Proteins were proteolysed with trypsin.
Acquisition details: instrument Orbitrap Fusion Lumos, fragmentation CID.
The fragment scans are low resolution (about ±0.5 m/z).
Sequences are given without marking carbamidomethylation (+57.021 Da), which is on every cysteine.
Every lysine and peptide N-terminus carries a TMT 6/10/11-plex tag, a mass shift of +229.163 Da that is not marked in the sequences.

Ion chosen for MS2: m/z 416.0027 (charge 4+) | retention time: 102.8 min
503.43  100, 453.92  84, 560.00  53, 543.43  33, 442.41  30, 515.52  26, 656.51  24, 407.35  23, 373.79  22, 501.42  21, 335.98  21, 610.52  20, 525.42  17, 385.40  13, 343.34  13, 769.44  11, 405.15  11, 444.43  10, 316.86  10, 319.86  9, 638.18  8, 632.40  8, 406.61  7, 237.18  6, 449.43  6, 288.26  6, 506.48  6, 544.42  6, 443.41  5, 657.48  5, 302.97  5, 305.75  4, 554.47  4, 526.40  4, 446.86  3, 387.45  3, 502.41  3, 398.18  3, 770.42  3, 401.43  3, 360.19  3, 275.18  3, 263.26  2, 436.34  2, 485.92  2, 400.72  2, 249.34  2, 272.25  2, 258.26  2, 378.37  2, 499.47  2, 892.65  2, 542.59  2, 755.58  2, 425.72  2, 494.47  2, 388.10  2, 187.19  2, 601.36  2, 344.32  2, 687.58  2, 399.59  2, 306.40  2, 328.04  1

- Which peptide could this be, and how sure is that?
    LVTLVHHMGGVIR: 0.99

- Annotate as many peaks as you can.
  503.43 -> y9++, 453.92 -> y8++, 560.00 -> y10++, 543.43 -> b3, 442.41 -> b2, 515.52 -> b7++ or a3, 656.51 -> b4, 407.35 -> y11+++, 373.79 -> y10+++, 501.42 -> y5, 335.98 -> y9+++, 610.52 -> y11++, 525.42 -> b3-H2O, 385.40 -> y7++, 343.34 -> b1, 769.44 -> y7, 444.43 -> y4, 316.86 -> y6++, 638.18 -> b10++, 632.40 -> y6, 288.26 -> y2, 544.42 -> b3 M+1, 443.41 -> b2 M+1, 657.48 -> b4 M+1, 526.40 -> b3-H2O M+1, 446.86 -> b6++, 387.45 -> y3, 502.41 -> y5 M+1, 770.42 -> y7 M+1, 892.65 -> b6, 755.58 -> b5

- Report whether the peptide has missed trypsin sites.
  No missed sites.

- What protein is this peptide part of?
  Protein ECT2 (ECT2, Q9H8V3), residues 195 to 207.